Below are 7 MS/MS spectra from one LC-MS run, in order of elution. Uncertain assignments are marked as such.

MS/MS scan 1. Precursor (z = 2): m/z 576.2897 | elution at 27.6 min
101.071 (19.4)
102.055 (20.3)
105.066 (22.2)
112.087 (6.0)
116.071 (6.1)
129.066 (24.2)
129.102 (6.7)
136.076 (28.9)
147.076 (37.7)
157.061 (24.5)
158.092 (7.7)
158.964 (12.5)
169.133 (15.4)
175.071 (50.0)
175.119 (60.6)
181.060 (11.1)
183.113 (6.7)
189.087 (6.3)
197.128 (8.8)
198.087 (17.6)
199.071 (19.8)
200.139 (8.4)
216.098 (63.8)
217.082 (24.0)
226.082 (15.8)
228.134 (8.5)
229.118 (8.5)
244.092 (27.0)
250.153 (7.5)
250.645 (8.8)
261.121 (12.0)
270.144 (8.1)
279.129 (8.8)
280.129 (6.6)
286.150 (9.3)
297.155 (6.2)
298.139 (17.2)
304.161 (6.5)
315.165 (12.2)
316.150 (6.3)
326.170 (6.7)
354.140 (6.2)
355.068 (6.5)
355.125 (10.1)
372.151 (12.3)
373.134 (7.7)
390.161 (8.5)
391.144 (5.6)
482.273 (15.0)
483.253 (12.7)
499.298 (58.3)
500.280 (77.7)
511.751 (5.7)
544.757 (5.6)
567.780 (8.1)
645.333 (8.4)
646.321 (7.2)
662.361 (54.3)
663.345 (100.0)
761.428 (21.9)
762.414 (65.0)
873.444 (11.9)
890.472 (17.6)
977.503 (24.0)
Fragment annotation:
- 175.119: y1 +R
- 304.161: y2 +Q(+0.98)
- 500.280: y4 +PV
- 663.345: y5 +Y
- 762.414: y6 +V
- 890.472: y7 +Q
- 977.503: y8 +S
- 175.071: b2 +SS
- 390.161: b4 +SQ
- 158.092: y1-NH3
- 286.150: y2-H2O
- 482.273: y4-H2O
- 483.253: y4-NH3
- 646.321: y5-NH3
- 873.444: y7-NH3
- 157.061: b2-H2O
- 244.092: b3-H2O
- 372.151: b4-H2O
- 373.134: b4-NH3
- 147.076: a2
- 169.133: int(PV-CO)
- 197.128: int(PV)
- 198.087: int(SQ-H2O)
- 200.139: int(QV-CO)
- 216.098: int(SQ)
- 228.134: int(QV)
- 229.118: int(VQ(+0.98))
- 261.121: int(YP)
- 297.155: int(SQV-H2O)
- 315.165: int(SQV)
- 326.170: int(PVQ(+0.98))
- 101.071: Imm-Q
- 112.087: Imm-R-NH3
- 136.076: Imm-Y
Putative IDs:
1. SSSQVYPVQ(+0.98)R 98%

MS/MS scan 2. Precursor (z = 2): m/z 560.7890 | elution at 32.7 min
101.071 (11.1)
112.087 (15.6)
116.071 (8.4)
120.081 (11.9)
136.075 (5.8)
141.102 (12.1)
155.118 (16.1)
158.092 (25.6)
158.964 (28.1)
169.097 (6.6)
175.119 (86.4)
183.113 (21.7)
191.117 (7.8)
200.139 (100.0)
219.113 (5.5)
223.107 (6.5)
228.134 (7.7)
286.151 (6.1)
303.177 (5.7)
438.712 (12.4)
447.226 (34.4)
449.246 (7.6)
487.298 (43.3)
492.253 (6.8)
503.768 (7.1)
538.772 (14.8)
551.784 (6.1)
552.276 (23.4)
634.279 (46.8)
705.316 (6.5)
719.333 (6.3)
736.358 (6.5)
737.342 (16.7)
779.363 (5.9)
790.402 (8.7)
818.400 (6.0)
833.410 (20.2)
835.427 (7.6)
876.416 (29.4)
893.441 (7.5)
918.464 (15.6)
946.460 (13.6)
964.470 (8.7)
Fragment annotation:
- 175.119: y1 +R
- 303.177: y2 +Q
- 487.298: y4 +AI
- 893.441: y8
- 447.226: y8++
- 503.768: y9++ +L
- 228.134: b2 +NL
- 634.279: b6
- 705.316: b7 +A
- 818.400: b8 +I
- 946.460: b9 +Q
- 158.092: y1-NH3
- 286.151: y2-NH3
- 779.363: y7-NH3
- 876.416: y8-NH3
- 438.712: y8-NH3++
- 200.139: a2
- 790.402: a8
- 918.464: a9
- 551.784: prec-H2O++
- 552.276: prec-NH3++
- 141.102: int(PA-CO)
- 169.097: int(PA)
- 101.071: Imm-Q
- 112.087: Imm-R-NH3
Putative IDs:
1. NLPATDAIQR, carrying a sodium ion in place of a proton (+21.982 Da) at an undetermined site 90%

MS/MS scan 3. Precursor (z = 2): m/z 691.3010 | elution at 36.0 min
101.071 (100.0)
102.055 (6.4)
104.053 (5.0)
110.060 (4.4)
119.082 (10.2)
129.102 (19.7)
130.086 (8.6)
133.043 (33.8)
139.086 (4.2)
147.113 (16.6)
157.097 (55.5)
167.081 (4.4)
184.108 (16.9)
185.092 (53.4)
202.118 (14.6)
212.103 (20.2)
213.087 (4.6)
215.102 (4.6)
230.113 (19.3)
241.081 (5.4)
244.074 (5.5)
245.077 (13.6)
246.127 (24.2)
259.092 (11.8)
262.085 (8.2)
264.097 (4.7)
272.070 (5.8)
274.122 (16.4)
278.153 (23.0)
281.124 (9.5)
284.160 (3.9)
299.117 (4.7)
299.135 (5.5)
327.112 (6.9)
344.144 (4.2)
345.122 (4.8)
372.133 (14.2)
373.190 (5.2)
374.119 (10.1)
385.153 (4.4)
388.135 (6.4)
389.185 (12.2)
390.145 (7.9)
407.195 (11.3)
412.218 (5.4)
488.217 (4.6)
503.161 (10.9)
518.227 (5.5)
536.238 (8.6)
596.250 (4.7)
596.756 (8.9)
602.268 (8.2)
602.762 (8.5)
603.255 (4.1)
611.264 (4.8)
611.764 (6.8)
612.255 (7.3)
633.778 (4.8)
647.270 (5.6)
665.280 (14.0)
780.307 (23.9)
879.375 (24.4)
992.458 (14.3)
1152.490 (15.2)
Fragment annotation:
- 147.113: y1 +K
- 278.153: y2 +M
- 407.195: y3 +E
- 536.238: y4 +E
- 665.280: y5 +E
- 780.307: y6 +D
- 879.375: y7 +V
- 992.458: y8 +L
- 1152.490: y9 +C(+57.02)
- 230.113: b2 +(+57.02)-AT
- 390.145: b3 +C(+57.02)
- 129.102: y1-H2O
- 130.086: y1-NH3
- 389.185: y3-H2O
- 518.227: y4-H2O
- 647.270: y5-H2O
- 488.217: y8-NH3++
- 212.103: b2-H2O
- 372.133: b3-H2O
- 101.071: a1
- 202.118: a2
- 215.102: int(VD)
- 241.081: int(EE-H2O)
- 244.074: int(TC(+57.02)-H2O)
- 245.077: int(DE)
- 246.127: int(C(+57.02)L-CO)
- 259.092: int(EE)
- 262.085: int(TC(+57.02))
- 274.122: int(C(+57.02)L)
- 344.144: int(VDE)
- 373.190: int(C(+57.02)LV)
- 374.119: int(DEE)
- 388.135: int(EEE)
- 503.161: int(DEEE)
- 102.055: Imm-E
- 104.053: Imm-M
- 133.043: Imm-C(cam)
Putative IDs:
1. (+57.02)-ATC(+57.02)LVDEEEMK 70%

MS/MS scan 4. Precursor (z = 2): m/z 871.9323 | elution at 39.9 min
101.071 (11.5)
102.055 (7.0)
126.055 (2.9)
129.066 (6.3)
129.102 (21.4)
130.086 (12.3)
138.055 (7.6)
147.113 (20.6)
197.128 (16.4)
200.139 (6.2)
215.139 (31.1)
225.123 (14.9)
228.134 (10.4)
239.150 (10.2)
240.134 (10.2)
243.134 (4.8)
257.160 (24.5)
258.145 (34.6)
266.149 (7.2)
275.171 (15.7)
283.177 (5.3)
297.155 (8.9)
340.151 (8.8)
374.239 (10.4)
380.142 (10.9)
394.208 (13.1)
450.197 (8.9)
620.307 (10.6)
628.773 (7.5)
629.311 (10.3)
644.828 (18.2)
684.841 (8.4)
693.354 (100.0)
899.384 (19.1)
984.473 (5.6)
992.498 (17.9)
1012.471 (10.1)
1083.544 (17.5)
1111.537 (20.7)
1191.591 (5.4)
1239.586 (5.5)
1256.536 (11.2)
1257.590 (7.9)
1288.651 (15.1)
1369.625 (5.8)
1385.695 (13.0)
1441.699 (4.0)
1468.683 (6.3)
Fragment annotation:
- 147.113: y1 +K
- 275.171: y2 +Q
- 374.239: y3 +V
- 992.498: y8
- 1191.591: y10 +AQ
- 1288.651: y11 +P
- 644.828: y11++
- 1385.695: y12 +P
- 693.354: y12++
- 243.134: b2 +EI
- 1256.536: b11
- 1369.625: b12 +I
- 1468.683: b13 +V
- 129.102: y1-H2O
- 130.086: y1-NH3
- 257.160: y2-H2O
- 258.145: y2-NH3
- 684.841: y12-NH3++
- 225.123: b2-H2O
- 340.151: b3-H2O
- 102.055: a1
- 215.139: a2
- 200.139: int(VQ-CO)
- 228.134: int(VQ)
- 266.149: int(PPA)
- 297.155: int(PAQ)
- 394.208: int(PPAQ)
- 101.071: Imm-Q
Putative IDs:
1. EIDPPAQPQEEIVQK with a sodium ion in place of a proton (+21.982 Da) (unlocalised) 90%

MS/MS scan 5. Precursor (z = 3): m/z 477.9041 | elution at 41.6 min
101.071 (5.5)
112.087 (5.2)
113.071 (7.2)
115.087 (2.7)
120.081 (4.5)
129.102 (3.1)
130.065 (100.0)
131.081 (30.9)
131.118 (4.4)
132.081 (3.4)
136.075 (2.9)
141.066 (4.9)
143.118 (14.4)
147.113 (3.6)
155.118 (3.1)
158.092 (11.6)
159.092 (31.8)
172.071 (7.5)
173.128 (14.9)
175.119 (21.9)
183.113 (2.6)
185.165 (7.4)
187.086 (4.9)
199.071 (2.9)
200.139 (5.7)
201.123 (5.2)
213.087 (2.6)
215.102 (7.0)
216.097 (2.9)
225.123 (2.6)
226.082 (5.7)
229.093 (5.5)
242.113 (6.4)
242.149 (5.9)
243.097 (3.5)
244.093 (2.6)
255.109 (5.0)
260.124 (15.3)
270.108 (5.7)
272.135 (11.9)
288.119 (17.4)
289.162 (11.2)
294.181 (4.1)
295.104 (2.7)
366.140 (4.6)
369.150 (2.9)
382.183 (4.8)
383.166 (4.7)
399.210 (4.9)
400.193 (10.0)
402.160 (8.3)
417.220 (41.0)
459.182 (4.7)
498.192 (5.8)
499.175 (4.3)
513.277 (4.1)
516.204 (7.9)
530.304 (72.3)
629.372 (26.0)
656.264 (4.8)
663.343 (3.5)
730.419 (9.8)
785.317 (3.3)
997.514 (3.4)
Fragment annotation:
- 175.119: y1 +R
- 289.162: y2 +N
- 417.220: y3 +Q
- 530.304: y4 +I
- 629.372: y5 +V
- 730.419: y6 +T
- 288.119: b2 +(+57.02)-TE
- 402.160: b3 +N
- 459.182: b4 +G
- 516.204: b5 +G
- 158.092: y1-NH3
- 272.135: y2-NH3
- 399.210: y3-H2O
- 400.193: y3-NH3
- 513.277: y4-NH3
- 270.108: b2-H2O
- 498.192: b5-H2O
- 499.175: b5-NH3
- 785.317: b7-H2O
- 131.081: a1
- 260.124: a2
- 172.071: int(NG)
- 173.128: int(TV-CO)
- 183.113: int(TV-H2O)
- 201.123: int(TV)
- 216.097: int(EN-CO)
- 226.082: int(EN-H2O)
- 229.093: int(NGG)
- 242.149: int(IQ)
- 244.093: int(EN)
- 101.071: Imm-Q
- 112.087: Imm-R-NH3
- 159.092: Imm-W
Putative IDs:
1. (+57.02)-TENGGWTVIQNR 70%

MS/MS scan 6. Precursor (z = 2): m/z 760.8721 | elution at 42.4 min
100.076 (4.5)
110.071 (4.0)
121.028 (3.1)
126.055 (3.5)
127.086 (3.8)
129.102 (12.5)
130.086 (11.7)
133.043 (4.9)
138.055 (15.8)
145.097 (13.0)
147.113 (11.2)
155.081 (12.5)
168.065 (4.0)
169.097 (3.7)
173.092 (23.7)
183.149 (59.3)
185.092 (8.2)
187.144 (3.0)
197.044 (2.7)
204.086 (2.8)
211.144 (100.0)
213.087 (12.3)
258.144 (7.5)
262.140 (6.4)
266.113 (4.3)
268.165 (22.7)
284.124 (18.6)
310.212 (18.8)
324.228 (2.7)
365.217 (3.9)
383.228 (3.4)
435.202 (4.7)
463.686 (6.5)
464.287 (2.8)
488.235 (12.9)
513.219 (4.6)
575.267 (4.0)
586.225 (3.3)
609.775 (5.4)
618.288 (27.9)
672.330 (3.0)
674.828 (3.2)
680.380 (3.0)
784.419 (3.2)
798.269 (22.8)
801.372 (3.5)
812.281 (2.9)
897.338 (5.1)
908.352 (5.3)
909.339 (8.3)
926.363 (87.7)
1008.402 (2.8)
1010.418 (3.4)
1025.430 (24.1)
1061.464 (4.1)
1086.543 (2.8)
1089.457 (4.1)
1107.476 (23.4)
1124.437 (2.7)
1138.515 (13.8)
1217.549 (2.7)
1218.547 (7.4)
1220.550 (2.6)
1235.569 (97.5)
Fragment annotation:
- 147.113: y1 +K
- 435.202: y3 +C(+57.02)Q
- 586.225: y4 +E(+21.98)
- 926.363: y7 +PNE
- 463.686: y7++
- 1025.430: y8 +V
- 513.219: y8++
- 1138.515: y9 +L
- 1235.569: y10 +P
- 618.288: y10++
- 674.828: y11++ +I
- 173.092: b2 +AT
- 383.228: b4 +IP
- 1086.543: b10
- 129.102: y1-H2O
- 130.086: y1-NH3
- 258.144: y2-NH3
- 812.281: y6-NH3
- 908.352: y7-H2O
- 909.339: y7-NH3
- 1008.402: y8-NH3
- 1217.549: y10-H2O
- 1218.547: y10-NH3
- 609.775: y10-NH3++
- 155.081: b2-H2O
- 268.165: b3-H2O
- 365.217: b4-H2O
- 145.097: a2
- 183.149: int(IP-CO)
- 211.144: int(IP)
- 310.212: int(PLV)
- 324.228: int(IPL)
- 133.043: Imm-C(cam)
Putative IDs:
1. ATIPLVPNEEC(+57.02)QK with a sodium ion in place of a proton (+21.982 Da) (unlocalised) 90%

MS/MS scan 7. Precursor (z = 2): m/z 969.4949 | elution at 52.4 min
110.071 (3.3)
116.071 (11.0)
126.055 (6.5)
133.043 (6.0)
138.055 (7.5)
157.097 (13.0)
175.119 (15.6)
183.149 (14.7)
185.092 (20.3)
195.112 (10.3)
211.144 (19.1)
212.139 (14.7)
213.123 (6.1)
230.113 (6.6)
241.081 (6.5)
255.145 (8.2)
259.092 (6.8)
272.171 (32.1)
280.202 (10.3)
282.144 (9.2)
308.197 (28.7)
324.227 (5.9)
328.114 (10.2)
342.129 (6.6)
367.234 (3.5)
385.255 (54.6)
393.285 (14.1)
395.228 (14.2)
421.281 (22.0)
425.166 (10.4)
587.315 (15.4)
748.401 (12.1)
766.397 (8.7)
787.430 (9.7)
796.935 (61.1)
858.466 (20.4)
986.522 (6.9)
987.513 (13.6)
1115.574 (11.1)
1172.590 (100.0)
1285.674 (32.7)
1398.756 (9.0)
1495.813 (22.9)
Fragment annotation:
- 175.119: y1 +R
- 272.171: y2 +P
- 385.255: y3 +I
- 587.315: y5 +SD
- 787.430: y7 +TV
- 858.466: y8 +A
- 987.513: y9 +Q(+0.98)
- 1115.574: y10 +Q
- 1172.590: y11 +G
- 1285.674: y12 +I
- 1398.756: y13 +L
- 1495.813: y14 +P
- 796.935: y15++ +P
- 259.092: b2 +EE
- 766.397: b7
- 255.145: y2-NH3
- 241.081: b2-H2O
- 328.114: b3-H2O
- 425.166: b4-H2O
- 157.097: int(SP-CO)
- 183.149: int(PL-CO)
- 185.092: int(SP)
- 195.112: int(PP)
- 211.144: int(PL)
- 282.144: int(SPP)
- 308.197: int(PPL)
- 324.227: int(PLI)
- 395.228: int(SPPL)
- 421.281: int(PPLI)
Putative IDs:
1. EESPPLIGQQ(+0.98)ATVSDIPR 70%
2. EESPPLIGQ(+0.98)QATVSDIPR 30%

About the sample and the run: The sample under study is from Mus musculus. The study used heparin affinity proteomics to identify heparin-binding proteins in pancreas and plasma of normal mice and mice with caerulein-induced acute pancreatitis. This dataset covers the heparin-bound fraction of plasma from normal mice and mice with acute pancreatitis. Experimental condition: strain: CD1; material: plasma; extract: heparin-bound fraction; health: normal pancreas. Proteins were cut into peptides with trypsin. Data acquired on Q Exactive.